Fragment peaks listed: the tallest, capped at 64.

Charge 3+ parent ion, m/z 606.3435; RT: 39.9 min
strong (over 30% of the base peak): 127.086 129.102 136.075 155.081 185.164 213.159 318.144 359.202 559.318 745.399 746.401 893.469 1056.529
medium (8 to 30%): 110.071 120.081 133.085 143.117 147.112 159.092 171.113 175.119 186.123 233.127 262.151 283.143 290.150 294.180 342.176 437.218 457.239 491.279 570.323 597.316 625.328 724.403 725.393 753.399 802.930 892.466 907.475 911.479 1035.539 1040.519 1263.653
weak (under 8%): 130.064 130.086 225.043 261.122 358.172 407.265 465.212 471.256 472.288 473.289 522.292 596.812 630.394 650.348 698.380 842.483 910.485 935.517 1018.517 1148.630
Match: VIVGGKDIQGSLQDIFK
ID confidence: 0.99
Precursor mass error: -0.4 ppm
Explained intensity: 33%
Source protein: Cadherin-13 (CDH13, P55290)
Protein positions: 110-126
Observed mass: 1816.009 Da
Order taken from the database: V1-I2, G4-K6, G10-L12
Explained peaks: {"185.164": "a2", "746.401": "y6-NH3", "129.102": "y1-H2O", "213.159": "b2", "120.081": "Imm-F", "802.930": "y15^2+", "907.475": "y8", "294.180": "y2", "1263.653": "y11", "147.112": "y1", "753.399": "y14^2+", "1035.539": "y9", "1148.630": "y10", "130.086": "y1-NH3", "407.265": "y3", "1018.517": "y9-NH3", "650.348": "y5", "522.292": "y4", "358.172": "int GGKD"}
Probable second peptide in the scan: GPYFWSLPSR/2 at m/z 605.31, with b2 155.081, y1 175.119, y2 262.151, b3 318.144, y3 359.202, b4 465.212, y4 472.288, y5 559.318, y6 745.399, y7 892.466

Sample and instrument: The sample material stems from Homo sapiens. Recorded for this sample: material: urine; clinical group: healthy; extract: protein fraction (ultrafiltration retentate, digested); fraction: fraction 6; method: LC-MS/MS, Q Exactive. Fragmented by HCD.